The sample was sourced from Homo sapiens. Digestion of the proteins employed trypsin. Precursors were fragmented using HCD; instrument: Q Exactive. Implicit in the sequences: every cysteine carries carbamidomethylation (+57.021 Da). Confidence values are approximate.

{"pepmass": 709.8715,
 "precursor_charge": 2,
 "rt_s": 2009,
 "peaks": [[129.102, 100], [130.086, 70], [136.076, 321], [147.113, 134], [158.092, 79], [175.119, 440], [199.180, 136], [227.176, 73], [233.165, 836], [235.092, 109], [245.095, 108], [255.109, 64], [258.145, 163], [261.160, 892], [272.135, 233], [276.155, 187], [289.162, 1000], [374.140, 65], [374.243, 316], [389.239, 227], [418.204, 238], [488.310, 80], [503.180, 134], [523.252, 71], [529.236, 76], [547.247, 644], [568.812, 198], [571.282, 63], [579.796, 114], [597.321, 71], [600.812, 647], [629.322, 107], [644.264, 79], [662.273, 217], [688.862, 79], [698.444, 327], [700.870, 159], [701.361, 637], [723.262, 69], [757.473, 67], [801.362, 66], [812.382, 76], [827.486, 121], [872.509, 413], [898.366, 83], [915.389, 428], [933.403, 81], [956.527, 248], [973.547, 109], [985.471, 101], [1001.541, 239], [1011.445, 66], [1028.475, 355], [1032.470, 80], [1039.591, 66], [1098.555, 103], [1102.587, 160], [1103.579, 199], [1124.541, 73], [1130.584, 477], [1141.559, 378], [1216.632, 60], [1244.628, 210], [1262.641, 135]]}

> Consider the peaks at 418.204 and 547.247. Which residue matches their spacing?
Here the gap is 129.043, a match for glutamate (E) with its residue mass of 129.043.

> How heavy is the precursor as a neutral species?
It comes to 1417.728 Da, via (m/z − 1.00728) × 2.

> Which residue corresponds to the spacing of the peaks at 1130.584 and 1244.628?
The separation is 114.044, consistent with asparagine (N) at residue mass 114.043.

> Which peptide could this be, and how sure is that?
1) FLLINRN(deam)EENR (confidence 0.99)

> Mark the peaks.
y1-NH3 (158.092), y1 (175.119), int(LL-CO) (199.180), int(LL) (227.176), a2 (233.165), b2 (261.160), y2-NH3 (272.135), y2 (289.162), b3 (374.243), y3 (418.204), y8^2+ (523.252), y4-H2O (529.236), y4 (547.247), y9-NH3^2+ (571.282), y9^2+ (579.796), y5-H2O (644.264), y5 (662.273), parent-H2O^2+ (700.870), parent-NH3^2+ (701.361), b6 (757.473), y7-NH3 (915.389), a8 (973.547), b8 (1001.541), y8-NH3 (1028.475), a9 (1102.587), b9 (1130.584), y9-NH3 (1141.559), a10 (1216.632), b10 (1244.628)